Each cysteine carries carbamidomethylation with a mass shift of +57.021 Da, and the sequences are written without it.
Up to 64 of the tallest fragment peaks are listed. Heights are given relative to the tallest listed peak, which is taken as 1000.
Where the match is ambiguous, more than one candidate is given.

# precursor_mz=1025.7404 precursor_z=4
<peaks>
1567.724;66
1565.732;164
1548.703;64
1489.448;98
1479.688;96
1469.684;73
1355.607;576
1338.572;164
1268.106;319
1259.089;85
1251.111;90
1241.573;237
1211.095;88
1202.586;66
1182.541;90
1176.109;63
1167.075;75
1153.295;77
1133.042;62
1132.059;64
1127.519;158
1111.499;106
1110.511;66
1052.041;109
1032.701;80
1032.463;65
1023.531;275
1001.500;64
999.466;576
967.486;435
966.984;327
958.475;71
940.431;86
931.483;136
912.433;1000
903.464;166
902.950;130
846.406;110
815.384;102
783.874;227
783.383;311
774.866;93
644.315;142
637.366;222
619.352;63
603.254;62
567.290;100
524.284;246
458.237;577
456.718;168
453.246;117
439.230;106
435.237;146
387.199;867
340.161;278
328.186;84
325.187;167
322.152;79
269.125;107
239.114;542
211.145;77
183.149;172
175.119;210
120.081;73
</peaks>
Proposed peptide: THTIAINNANTFQHQLGALGCSANPINNQSPGNWAPDR - confident
Mods: only the fixed ones | Explained intensity: 87% | Bonds covered: 24 of 37 | Order not shown by the fragments: T1-H2, N7-Q15, S22-A23, P25-I26, G32-N33, P36-D37
Fragment assignments:
  175.119 y_1+
  387.199 y_3+
  458.237 y_4+
  644.315 y_5+
  815.384 y_7+
  912.433 y_8+
  456.718 y_8++
  999.466 y_9+
  1127.519 y_10+
  1241.573 y_11+
  1355.607 y_12+
  1565.732 y_14+
  783.383 y_14++
  239.114 b_2+
  340.161 b_3+
  453.246 b_4+
  524.284 b_5+
  637.366 b_6+
  846.406 b_15++
  902.950 b_16++
  931.483 b_17++
  966.984 b_18++
  1023.531 b_19++
  1052.041 b_20++
  1132.059 b_21++
  1211.095 b_23++
  1268.106 b_24++
  1110.511 y_10-NH3+
  1338.572 y_12-NH3+
  1548.703 y_14-NH3+
  774.866 y_14-NH3++
  1111.499 y_21-NH3++
  322.152 b_3-H2O+
  435.237 b_4-H2O+
  619.352 b_6-H2O+
  567.290 b_11-H2O++
  958.475 b_18-NH3++
  1167.075 b_22-NH3++
  1202.586 b_23-NH3++
  1259.089 b_24-H2O++
  183.149 internal-PI-CO
  211.145 internal-PI
  269.125 internal-PGN
  325.187 internal-NPI
  439.230 internal-NPIN
  120.081 F immonium
  967.486 b_18++ 13C

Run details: Enzyme used for proteolysis: trypsin. Instrument | LTQ Orbitrap Velos.